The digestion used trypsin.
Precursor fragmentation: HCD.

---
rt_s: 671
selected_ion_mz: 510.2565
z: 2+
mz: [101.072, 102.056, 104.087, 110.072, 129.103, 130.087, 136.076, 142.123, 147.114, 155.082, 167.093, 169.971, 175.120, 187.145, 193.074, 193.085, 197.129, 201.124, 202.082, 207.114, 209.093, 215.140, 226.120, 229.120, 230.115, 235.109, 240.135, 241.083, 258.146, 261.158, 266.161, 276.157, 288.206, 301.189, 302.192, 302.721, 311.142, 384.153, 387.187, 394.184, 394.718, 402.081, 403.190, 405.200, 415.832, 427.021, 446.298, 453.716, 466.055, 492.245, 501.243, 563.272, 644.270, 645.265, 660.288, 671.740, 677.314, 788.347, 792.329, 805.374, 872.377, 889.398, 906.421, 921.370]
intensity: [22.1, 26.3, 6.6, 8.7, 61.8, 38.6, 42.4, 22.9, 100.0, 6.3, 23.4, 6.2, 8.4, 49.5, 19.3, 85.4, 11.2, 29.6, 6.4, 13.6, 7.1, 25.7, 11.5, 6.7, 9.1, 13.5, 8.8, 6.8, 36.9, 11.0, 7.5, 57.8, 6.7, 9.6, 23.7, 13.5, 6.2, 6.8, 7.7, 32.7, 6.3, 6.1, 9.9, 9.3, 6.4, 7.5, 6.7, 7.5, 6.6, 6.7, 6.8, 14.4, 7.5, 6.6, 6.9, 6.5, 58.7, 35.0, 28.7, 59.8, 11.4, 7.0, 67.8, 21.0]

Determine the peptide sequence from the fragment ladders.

A neutral mass of 1018.498 Da follows from the precursor at m/z 510.2565 with charge 2+.

Reading from the C-terminal end, the y series starts at water plus a proton (19.018):
y1 147.114: +128.096 = K
y2 276.157: +129.043 = E
y3 405.200: +129.043 = E
y5 563.272: +158.072 = a gap consistent with A + S, or G + T
y6 677.314: +114.042 = N
y7 805.374: +128.060 = Q
y8 906.421: +101.047 = T
The whole peptide (MH+) lies 113.08 above the last y ion, matching L/I

Together the steps give LTQN(158.072 Da)EEK, with each open stretch written as its mass. Any L could be I.

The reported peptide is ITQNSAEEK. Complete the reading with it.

- SA: calculated 158.069, observed 158.072
Calculated mass 1018.493 Da; observed 1018.498 Da.

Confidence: 0.99
What each peak is: {"y1": 147.114, "y2": 276.157, "y3": 405.200, "y5": 563.272, "y6": 677.314, "y7": 805.374, "y7^2": 403.190, "y8": 906.421, "y8^2": 453.716, "b2": 215.140, "y1-H2O": 129.103, "y1-NH3": 130.087, "y2-H2O": 258.146, "y3-H2O": 387.187, "y6-NH3": 660.288, "y7-NH3": 788.347, "y7-H2O^2": 394.184, "y8-NH3": 889.398, "b2-H2O": 197.129, "a2": 187.145, "int NS": 202.082, "int TQ": 230.115, "Imm-Q": 101.072, "Imm-E": 102.056}